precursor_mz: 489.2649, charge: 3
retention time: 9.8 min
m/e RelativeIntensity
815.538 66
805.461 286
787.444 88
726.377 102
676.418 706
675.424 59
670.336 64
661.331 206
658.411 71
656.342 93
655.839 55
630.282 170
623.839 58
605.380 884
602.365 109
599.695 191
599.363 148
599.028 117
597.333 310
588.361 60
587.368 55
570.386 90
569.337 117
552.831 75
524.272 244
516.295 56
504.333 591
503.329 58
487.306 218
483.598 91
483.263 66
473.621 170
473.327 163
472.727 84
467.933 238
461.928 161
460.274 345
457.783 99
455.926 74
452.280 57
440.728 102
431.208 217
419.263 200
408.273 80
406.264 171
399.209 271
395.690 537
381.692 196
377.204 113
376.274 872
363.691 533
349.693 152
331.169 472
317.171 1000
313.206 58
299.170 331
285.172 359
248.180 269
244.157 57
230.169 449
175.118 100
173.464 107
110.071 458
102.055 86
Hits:
* (tmt)-M(ox)FHEATQK(tmt) [very high, 99%]
Error: -4.9 ppm
Matched intensity: 56%
Cleavages seen: 7 of 7
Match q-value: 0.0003
Precursor neutral mass: 1464.773 Da
Order not fixed by the main ion series: none
Marked peaks: {"376.274": "y1", "504.333": "y2", "605.380": "y3", "676.418": "y4", "805.461": "y5", "377.204": "b1", "524.272": "b2", "661.331": "b3", "331.169": "b3++", "395.690": "b4++", "431.208": "b5++", "487.306": "y2-NH3", "244.157": "y2-NH3++", "587.368": "y3-H2O", "658.411": "y4-H2O", "787.444": "y5-H2O", "460.274": "b2-CH4SO", "597.333": "b3-CH4SO", "726.377": "b4-CH4SO", "472.727": "b6-H2O++", "467.933": "prec-CH4SO+++", "483.263": "prec-H2O+++", "102.055": "imm E", "110.071": "imm H", "230.169": "whole tag", "483.598": "prec-H2O+++ iso1"}

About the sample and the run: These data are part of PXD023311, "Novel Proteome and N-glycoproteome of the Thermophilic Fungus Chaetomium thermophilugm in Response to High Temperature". Species of origin: Thermochaetoides thermophila. Sample details: strain: CGMCC 3.17990; material: mycelium; medium: CCM medium; time: 3 days growth; temperature: 30, 50 and 55 °C mixed in one TMT set; fraction: 8. Proteins were digested with trypsin. The instrument was Q Exactive Plus, and the fragmentation method was HCD.